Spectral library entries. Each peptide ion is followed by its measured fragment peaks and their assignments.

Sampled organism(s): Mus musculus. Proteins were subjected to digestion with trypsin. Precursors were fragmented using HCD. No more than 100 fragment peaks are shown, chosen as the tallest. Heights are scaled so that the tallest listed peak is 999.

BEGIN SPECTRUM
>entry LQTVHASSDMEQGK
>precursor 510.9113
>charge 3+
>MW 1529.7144
110.072 | 391 Imm-H
113.072 | 42
115.087 | 46
120.081 | 225
129.066 | 43
129.102 | 438 y1-H2O
130.050 | 40
130.065 | 46
130.086 | 88 y1-NH3
131.118 | 338
132.956 | 36
136.076 | 97
140.070 | 58
142.061 | 41
147.113 | 242 y1
156.077 | 44
156.325 | 41
157.097 | 62
157.134 | 44
158.091 | 36
159.077 | 66 internal AS
159.092 | 67
168.065 | 41
173.092 | 40
173.128 | 72 internal TV-CO
175.119 | 250
185.092 | 66
191.085 | 41
201.123 | 53 internal TV
203.102 | 277
203.121 | 100
204.134 | 236 y2
207.112 | 59
208.096 | 75
209.103 | 157 internal HA
213.087 | 52
225.123 | 167 b2-NH3
232.246 | 40
242.150 | 284 b2
270.145 | 53
299.228 | 39
302.098 | 72
303.294 | 596
314.183 | 59 y3-H2O
315.167 | 80 y3-NH3
320.171 | 46 internal TVH-H2O
332.193 | 96 y3
338.182 | 165 internal TVH
362.674 | 38
390.209 | 252
394.850 | 44
407.153 | 41
449.214 | 76
455.686 | 51
461.237 | 42 y4
475.638 | 45
478.643 | 42
489.262 | 388
503.293 | 198
505.732 | 42
506.018 | 41
520.251 | 55
536.230 | 59 y10-H2O++
537.264 | 54
545.235 | 999 y10++
545.279 | 53
592.275 | 186 y5
617.340 | 383
618.334 | 75
619.327 | 87
620.316 | 56
628.306 | 74
641.826 | 72
645.291 | 233 y12++
650.341 | 356
691.303 | 44
691.803 | 187
700.318 | 330 y13-H2O++
700.810 | 677 y13-NH3++
706.351 | 92
707.302 | 60 y6
709.321 | 202 y13++
774.393 | 65
793.419 | 50
794.334 | 187 y7
802.446 | 72
814.365 | 320
835.391 | 53
855.154 | 43
881.369 | 445 y8
952.405 | 463 y9
1069.419 | 53
1089.464 | 163 y10
END SPECTRUM
How sure: 0.99

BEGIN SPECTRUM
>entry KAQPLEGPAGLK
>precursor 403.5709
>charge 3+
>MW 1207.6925
56.050 | 51
60.056 | 17
61.011 | 22
70.066 | 234 Imm-P
72.081 | 81
84.045 | 40 Imm-E-H2O
84.081 | 71 Imm-K-NH3
86.097 | 999 Imm-L/I
86.100 | 17
87.056 | 15
101.071 | 92 Imm-Q
102.055 | 28 Imm-E
104.053 | 333
110.071 | 34
115.087 | 18
120.081 | 344
127.087 | 56
129.102 | 162 y1-H2O
130.086 | 49 y1-NH3
136.076 | 30
147.113 | 101 y1
155.081 | 56
157.134 | 191
158.092 | 19
161.074 | 42
169.133 | 140
175.119 | 157
185.128 | 97
189.069 | 61
189.087 | 19
197.128 | 57
207.987 | 53
208.000 | 30
209.092 | 17
226.119 | 46 internal GPA
226.155 | 14
233.165 | 349
243.145 | 17
243.158 | 12 y5++
244.129 | 26
254.150 | 18
258.109 | 15
260.197 | 17 y2
261.156 | 149 b5-NH3++
274.188 | 36
276.134 | 38
285.155 | 23
286.122 | 31
290.145 | 24
294.181 | 46
303.296 | 37
309.157 | 325
317.217 | 14 y3
328.198 | 37 b3
329.146 | 39
333.156 | 14
337.668 | 34
346.689 | 19
357.196 | 13
382.171 | 17
385.217 | 16
394.231 | 31
399.199 | 17
405.213 | 20
417.246 | 111
421.187 | 230
422.240 | 23
424.291 | 23
425.251 | 30 b4
490.262 | 19
520.255 | 149
527.294 | 56
528.277 | 121
542.329 | 19 y6
545.305 | 108
551.281 | 22
589.329 | 15
617.308 | 70
622.319 | 107
674.329 | 125
692.373 | 51
693.357 | 85
END SPECTRUM
How sure: 0.99